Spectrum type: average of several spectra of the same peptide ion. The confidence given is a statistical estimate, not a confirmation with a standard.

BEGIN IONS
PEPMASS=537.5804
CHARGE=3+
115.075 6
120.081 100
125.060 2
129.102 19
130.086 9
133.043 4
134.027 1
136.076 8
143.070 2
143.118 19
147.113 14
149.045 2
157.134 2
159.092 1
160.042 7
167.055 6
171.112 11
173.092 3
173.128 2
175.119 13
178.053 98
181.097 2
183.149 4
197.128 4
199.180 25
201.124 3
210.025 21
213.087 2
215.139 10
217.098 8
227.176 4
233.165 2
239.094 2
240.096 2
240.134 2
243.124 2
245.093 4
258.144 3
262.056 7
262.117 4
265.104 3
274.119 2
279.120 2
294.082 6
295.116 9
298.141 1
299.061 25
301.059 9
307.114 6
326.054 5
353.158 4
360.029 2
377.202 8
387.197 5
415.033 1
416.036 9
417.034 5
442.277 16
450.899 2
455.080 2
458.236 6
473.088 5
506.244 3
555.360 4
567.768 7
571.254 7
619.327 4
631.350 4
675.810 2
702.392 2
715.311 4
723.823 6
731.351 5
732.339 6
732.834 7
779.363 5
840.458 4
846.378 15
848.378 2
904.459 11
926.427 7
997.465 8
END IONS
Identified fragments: 120.081 (immonium F), 129.102 (y1-H2O), 130.086 (y1-NH3), 133.043 (immonium C(cam)), 147.113 (y1), 245.093 (b2-NH3), 258.144 (y2-H2O), 262.117 (b2), 353.158 (int(TNH)), 377.202 (y3), 506.244 (y4), 567.768 (y9^2+), 619.327 (y5), 723.823 (b12-H2O^2+), 732.339 (y12^2+), 732.834 (y12^2+ 13C), 779.363 (y6), 926.427 (y7), 997.465 (y8)
Proposed sequence: FNTNHAFC[Carbamidomethyl]LETEK
Posterior probability: 99%
Modifications: carbamidomethylation on C8; Bonds covered: 10 of 12; Source protein: PTS system N-acetylglucosamine-specific EIICBA component (nagE, P09323); Position in protein: 550-562

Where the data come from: Sampled organism(s): Escherichia coli. Acquired with HCD fragmentation.